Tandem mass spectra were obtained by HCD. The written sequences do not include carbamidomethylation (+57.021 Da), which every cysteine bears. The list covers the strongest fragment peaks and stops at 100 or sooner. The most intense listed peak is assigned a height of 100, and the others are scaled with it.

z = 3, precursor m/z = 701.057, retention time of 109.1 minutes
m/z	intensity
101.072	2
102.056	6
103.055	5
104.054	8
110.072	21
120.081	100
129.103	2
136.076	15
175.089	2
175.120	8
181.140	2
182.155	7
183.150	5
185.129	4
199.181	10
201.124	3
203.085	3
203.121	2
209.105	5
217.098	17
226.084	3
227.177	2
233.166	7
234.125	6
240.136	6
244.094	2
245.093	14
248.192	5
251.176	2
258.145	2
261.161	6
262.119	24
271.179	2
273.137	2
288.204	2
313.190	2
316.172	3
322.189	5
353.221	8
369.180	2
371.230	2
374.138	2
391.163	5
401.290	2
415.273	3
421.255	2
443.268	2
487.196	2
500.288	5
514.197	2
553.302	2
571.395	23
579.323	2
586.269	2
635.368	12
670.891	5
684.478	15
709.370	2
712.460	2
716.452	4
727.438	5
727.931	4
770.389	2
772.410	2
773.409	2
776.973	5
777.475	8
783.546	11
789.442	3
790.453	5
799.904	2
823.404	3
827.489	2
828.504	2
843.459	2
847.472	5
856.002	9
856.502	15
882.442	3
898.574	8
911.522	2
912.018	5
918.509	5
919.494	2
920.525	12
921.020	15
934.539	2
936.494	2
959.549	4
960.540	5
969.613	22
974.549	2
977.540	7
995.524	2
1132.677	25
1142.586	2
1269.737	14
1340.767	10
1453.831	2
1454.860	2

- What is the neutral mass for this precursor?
  A neutral mass of 2100.149 Da follows from (m/z − 1.00728) × 3.

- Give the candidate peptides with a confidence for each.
  FNEGTVLAHYADVLGLLLR
Reliability: 99%

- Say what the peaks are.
  y1 175.120; y2 288.204; y3 401.290; y5 571.395; y6 684.478; y7 783.546; y8 898.574; y9 969.613; y10 1132.677; y11 1269.737; y11 2+ 635.368; y12 1340.767; y12 2+ 670.891; y13 2+ 727.438; y14 2+ 776.973; y15 2+ 827.489; y16 2+ 856.002; y17 2+ 920.525; y18 2+ 977.540; b2 262.119; b3 391.163; y2-NH3 271.179; y17-H2O 2+ 911.522; y17-NH3 2+ 912.018; b2-NH3 245.093; b3-NH3 374.138; a2 234.125; int LA 185.129; int LL-CO 199.181; int TV 201.124; int AH 209.105; int NE-H2O 226.084; int LL 227.177; int GTV-H2O 240.136; int NE 244.094; int GTV 258.145; int LAH 322.189; int GTVL 371.230; int VLAH 421.255; int HYAD 487.196; immonium E 102.056; immonium H 110.072; immonium F 120.081; immonium Y 136.076; y14 2+ isotope 777.475; y16 2+ isotope 856.502; y17 2+ isotope 921.020

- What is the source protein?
  Helicase-like transcription factor (HLTF, Q14527), residues 693 to 711.